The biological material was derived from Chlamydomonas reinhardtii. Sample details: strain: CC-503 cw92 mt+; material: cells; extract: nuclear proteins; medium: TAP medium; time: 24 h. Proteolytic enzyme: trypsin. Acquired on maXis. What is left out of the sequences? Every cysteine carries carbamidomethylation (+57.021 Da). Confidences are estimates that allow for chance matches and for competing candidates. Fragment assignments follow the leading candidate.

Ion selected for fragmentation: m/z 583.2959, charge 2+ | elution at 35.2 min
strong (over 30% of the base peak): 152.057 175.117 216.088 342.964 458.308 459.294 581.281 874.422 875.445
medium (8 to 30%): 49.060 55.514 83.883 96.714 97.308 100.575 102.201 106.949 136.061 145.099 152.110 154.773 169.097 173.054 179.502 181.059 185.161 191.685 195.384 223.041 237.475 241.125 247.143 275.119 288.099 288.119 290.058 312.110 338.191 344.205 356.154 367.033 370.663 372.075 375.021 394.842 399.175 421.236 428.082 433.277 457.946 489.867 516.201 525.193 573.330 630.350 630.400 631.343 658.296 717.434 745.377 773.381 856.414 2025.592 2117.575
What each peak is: y1 +R 175.117; y4 +VAI 458.308; y5 +D 573.330; y6 +G 630.350; y7 +D 745.377; y8 +E 874.422; y8-18 856.414
Match: YKEDGDVAIR (prob. 99%)
Modified residues: none
Chemical formula: C50H80N14O18
Theoretical neutral mass: 1164.5775 Da
Precursor mass error: -0.2 ppm
Matched intensity: 18%
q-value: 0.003
From protein: RRM domain-containing protein (CHLRE_16g674250v5, A0A2K3CVI3)
Location: 49-58
Organism: Chlamydomonas reinhardtii